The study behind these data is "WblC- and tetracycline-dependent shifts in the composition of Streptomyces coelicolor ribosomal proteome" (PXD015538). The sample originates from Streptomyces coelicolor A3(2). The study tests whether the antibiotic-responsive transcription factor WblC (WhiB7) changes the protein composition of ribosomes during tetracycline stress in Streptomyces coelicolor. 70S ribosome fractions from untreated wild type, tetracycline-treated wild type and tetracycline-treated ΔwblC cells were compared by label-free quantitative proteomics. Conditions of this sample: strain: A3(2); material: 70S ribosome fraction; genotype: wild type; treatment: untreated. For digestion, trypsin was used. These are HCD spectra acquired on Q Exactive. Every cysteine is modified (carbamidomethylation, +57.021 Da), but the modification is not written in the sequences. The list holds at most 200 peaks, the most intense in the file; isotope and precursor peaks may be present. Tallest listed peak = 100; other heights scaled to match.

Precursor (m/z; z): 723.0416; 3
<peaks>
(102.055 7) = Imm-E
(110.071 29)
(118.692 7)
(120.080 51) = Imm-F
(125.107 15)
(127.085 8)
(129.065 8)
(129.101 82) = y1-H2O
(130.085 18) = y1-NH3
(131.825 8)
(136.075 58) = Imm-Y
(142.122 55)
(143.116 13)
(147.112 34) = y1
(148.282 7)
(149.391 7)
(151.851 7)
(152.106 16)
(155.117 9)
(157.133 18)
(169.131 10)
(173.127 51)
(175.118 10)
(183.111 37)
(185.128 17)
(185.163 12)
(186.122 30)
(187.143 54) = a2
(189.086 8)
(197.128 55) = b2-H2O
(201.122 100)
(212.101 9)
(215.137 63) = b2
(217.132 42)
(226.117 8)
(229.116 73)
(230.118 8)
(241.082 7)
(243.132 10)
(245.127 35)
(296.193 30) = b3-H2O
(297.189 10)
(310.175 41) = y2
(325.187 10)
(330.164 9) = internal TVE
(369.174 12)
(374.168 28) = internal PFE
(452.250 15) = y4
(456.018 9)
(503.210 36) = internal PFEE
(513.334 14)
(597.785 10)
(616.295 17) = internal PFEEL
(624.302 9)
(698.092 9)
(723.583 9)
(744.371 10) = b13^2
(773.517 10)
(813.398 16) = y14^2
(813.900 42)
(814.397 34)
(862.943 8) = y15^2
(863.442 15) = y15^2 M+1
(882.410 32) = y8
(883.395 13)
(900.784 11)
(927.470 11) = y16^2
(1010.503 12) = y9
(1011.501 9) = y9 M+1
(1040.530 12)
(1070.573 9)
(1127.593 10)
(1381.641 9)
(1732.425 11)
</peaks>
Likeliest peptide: LTVEVPFEELKDSLDAAYK
Posterior probability: 99%
Formula: C99H155N21O33 | Monoisotopic mass: 2166.1096 Da | Error: -3.1 ppm | Bond coverage: 10 of 18 | From protein: Trigger factor (tig, Q9F314) | Location: 15-33 | Precursor neutral mass: 2166.103 Da